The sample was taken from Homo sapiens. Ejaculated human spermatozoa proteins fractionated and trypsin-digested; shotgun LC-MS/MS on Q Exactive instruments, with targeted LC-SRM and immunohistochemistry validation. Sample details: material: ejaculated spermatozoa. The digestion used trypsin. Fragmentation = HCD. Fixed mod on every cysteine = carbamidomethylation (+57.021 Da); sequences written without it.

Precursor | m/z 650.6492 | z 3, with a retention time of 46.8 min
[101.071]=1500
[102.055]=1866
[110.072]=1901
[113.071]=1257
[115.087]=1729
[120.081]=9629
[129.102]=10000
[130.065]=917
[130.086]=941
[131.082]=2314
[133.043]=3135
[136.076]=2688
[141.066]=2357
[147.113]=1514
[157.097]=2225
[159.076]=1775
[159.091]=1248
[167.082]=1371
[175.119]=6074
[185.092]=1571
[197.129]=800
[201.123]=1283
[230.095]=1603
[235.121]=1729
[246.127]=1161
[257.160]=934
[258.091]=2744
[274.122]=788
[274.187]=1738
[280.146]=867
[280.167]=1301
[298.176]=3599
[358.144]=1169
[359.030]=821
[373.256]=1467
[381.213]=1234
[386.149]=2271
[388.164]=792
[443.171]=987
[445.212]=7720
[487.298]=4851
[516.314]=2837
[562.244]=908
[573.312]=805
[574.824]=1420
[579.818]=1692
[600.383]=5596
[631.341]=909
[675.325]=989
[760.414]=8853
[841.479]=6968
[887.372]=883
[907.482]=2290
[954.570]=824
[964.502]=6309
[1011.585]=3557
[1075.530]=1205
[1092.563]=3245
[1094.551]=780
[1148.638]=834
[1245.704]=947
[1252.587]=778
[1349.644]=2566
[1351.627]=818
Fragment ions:
175.119  y1 +R
274.187  y2 +V
373.256  y3 +V
487.298  y4 +N
600.383  y5 +L
760.414  y6 +C
907.482  y7 +F
964.502  y8 +G
1092.563  y9 +Q
1252.587  y10 +C
1349.644  y11 +P
675.325  y11++
157.097  b2 +GV
257.160  y2-NH3
1075.530  y9-NH3
129.102  a2
167.082  int PS-H2O
185.092  int PS
197.129  int VP
201.123  int SL
230.095  int PC-CO
246.127  int CL-CO
258.091  int PC
274.122  int CL
280.167  int PSL-H2O
298.176  int PSL
386.149  int PCQ
388.164  int CLN
443.171  int PCQG
445.212  int PSLM[Oxidation]
101.071  imm(Q)
120.081  imm(F)
133.043  imm(C(cam))
Putative IDs:
1) GVPSLM[Oxidation]PCQGFCLNVVR (0.99)
PTMs: oxidation on M6; Theoretical neutral mass: 1948.9321 Da; From protein: Glypican-2 (GPC2, Q8N158); Residues: 265-281